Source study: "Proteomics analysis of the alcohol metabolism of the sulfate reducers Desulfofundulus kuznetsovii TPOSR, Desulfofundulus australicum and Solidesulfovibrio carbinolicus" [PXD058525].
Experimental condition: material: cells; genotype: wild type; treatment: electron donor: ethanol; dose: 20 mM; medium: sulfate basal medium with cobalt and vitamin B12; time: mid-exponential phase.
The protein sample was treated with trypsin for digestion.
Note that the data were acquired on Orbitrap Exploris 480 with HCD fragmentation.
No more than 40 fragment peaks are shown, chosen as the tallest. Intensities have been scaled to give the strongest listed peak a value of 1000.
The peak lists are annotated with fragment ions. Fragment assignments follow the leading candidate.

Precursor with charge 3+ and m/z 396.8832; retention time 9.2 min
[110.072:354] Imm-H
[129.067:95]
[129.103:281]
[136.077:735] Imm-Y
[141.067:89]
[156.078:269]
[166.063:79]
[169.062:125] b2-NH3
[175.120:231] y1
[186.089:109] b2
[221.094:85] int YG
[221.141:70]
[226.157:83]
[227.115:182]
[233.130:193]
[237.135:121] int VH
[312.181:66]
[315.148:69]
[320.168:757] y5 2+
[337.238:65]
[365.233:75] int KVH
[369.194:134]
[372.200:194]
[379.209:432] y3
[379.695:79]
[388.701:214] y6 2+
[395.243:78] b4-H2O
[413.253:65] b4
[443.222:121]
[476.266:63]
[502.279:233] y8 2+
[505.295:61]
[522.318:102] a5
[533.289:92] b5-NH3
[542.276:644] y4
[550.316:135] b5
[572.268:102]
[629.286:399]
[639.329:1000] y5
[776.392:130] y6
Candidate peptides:
1. GQKVHPYGFR (very strong, 99%)
Modified residues: none
Elemental formula: C55H81N17O13
Precursor error: +6.5 ppm
Matched intensity: 68%
Protein match: Small ribosomal subunit protein uS3 (rpsC, A0A4P6HMI5)
Residues: 2-11